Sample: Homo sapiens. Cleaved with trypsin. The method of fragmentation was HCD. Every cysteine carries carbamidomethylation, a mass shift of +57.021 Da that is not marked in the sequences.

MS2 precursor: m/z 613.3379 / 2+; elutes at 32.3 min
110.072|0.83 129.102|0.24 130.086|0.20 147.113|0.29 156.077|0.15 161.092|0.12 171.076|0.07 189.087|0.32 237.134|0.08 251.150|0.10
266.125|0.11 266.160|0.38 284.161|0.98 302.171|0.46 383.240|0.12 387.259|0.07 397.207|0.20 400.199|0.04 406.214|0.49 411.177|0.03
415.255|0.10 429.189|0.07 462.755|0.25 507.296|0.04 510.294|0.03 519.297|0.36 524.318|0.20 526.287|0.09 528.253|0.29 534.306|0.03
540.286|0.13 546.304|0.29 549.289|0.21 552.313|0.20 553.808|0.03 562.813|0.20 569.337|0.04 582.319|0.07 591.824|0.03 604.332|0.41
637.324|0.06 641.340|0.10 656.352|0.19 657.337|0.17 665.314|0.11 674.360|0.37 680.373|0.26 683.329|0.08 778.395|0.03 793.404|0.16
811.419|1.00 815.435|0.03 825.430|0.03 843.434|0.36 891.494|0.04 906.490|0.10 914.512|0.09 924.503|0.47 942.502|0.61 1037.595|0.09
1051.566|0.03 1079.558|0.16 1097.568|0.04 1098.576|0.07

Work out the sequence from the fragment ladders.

Since the precursor at m/z 613.3379 has charge 2+, its neutral mass is 1224.661 Da.

y series, C-terminal residue first, counted from water plus a proton (19.018):
y1 147.113: +128.095 = K
y3 383.240: +236.127 = maybe H + V; order not shown
y4 546.304: +163.064 = Y
y5 674.360: +128.056 = Q
y6 811.419: +137.059 = H
y7 924.503: +113.084 = L/I
y8 1037.595: +113.092 = L/I
Remainder from the last y ion to MH+: 188.07 = maybe G + M, or S + T; order not shown

b series, read from the N-terminus, beginning at a proton (1.007):
b2 189.087: +188.080 = maybe G + M, or S + T; order not shown
b3 302.171: +113.084 = L/I
b4 415.255: +113.084 = L/I
b5 552.313: +137.058 = H
b6 680.373: +128.060 = Q
b7 843.434: +163.061 = Y
b8 942.502: +99.068 = V
b9 1079.558: +137.056 = H
The whole peptide (MH+ - H2O) lies 128.10 above the last b ion, matching K

So far the sequence reads <188.080>LLHQYVHK, with masses in place of the unread parts. Leu and Ile weigh the same, so both are written L.

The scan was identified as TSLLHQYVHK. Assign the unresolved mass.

188.080: TS, 188.080 by calculation
Total: 1224.662 Da calculated, 1224.661 Da from the precursor.

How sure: 99%
Matched peaks: 110.072 = imm H, 129.102 = y1-18, 130.086 = y1-17, 147.113 = y1, 161.092 = a2, 171.076 = b2-18, 189.087 = b2, 237.134 = internal-VH, 251.150 = internal-LH, 266.125 = internal-HQ, 266.160 = y2-18, 284.161 = b3-18, 302.171 = b3, 383.240 = y3, 387.259 = a4, 400.199 = internal-YVH, 406.214 = y6^2, 415.255 = b4, 429.189 = internal-HQY, 462.755 = y7^2, 519.297 = y8^2, 524.318 = a5, 528.253 = internal-HQYV, 534.306 = b5-18, 540.286 = b9^2, 546.304 = y4, 552.313 = b5, 553.808 = y9-18^2, 562.813 = y9^2, 604.332 = prec-18^2, 657.337 = y5-17, 674.360 = y5, 680.373 = b6, 811.419 = y6, 815.435 = a7, 825.430 = b7-18, 843.434 = b7, 914.512 = a8, 924.503 = y7, 942.502 = b8, 1037.595 = y8, 1051.566 = a9, 1079.558 = b9